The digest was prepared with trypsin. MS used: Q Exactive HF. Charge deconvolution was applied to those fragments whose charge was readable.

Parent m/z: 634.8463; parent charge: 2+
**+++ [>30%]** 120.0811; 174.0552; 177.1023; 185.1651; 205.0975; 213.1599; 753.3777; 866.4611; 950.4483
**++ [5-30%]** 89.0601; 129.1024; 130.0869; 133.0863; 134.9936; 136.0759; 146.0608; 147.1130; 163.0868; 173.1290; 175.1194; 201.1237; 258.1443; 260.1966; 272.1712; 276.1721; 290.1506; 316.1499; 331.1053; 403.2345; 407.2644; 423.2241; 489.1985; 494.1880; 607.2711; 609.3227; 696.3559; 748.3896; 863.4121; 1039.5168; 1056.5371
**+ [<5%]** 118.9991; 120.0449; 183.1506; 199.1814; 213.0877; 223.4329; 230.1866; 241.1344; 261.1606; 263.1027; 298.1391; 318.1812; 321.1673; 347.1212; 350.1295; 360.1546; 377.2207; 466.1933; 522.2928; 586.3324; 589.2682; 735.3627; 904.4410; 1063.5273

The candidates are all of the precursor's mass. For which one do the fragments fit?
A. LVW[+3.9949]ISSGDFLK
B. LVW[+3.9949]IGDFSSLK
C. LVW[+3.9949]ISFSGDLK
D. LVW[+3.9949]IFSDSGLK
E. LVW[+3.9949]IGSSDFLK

Best fit: E
b and y ions with a match: 9 for A, 8 for B, 7 for C, 7 for D and 11 for E.

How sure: high, 90%
Peak identities: 185.1651 -> a2, 753.3777 -> y7, 213.1599 -> b2, 866.4611 -> y8, 120.0811 -> Imm-F, 1056.5371 -> y9, 129.1024 -> y1-H2O, 147.1130 -> y1, 403.2345 -> b3, 1039.5168 -> y9-NH3, 407.2644 -> y3, 290.1506 -> internal VW[+3.9949], 260.1966 -> y2, 130.0869 -> y1-NH3, 258.1443 -> internal IGS, 696.3559 -> y6, 609.3227 -> y5, 261.1606 -> internal FL, 522.2928 -> y4, 735.3627 -> y7-H2O, 347.1212 -> internal GSSD, 263.1027 -> internal DF